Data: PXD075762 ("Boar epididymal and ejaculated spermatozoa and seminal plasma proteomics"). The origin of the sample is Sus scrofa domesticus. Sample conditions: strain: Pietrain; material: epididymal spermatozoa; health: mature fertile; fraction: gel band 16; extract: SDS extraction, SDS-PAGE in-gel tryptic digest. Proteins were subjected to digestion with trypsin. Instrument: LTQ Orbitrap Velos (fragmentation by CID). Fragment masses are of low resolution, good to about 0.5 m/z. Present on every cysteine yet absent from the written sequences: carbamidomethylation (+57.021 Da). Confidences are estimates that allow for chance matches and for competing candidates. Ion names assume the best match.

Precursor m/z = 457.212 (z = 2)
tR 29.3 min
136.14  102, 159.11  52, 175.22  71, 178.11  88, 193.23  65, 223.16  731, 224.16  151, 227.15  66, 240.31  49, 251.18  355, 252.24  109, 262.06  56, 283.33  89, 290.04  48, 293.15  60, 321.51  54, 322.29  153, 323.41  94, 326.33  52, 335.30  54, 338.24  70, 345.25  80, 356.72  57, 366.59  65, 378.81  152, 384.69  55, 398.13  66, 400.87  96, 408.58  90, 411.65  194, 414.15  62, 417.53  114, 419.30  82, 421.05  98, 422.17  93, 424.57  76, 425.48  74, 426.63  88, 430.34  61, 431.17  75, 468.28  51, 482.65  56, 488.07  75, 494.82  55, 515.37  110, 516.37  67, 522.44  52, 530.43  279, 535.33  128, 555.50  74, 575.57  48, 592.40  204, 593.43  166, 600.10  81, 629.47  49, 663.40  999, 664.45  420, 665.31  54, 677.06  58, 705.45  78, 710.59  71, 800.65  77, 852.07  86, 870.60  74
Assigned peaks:
175.22	y1+ +R
535.33	y4+ +SWS
592.40	y5+ +G
663.40	y6+ +A
251.18	b2+ +SY
322.29	b3+ +A
430.34	y3-H2O+
223.16	a2+
136.14	imm(Y)
159.11	imm(W)
664.45	y6+ isotope
Possible sequences:
- SYAGSWSR (firm, 99%)
Elemental formula: C40H56N12O13
Monoisotopic mass: 912.4090 Da
Share of listed intensity explained: 43%
Measured neutral mass: 912.409 Da
Residues the ladder does not order: S1-Y2, S5-S7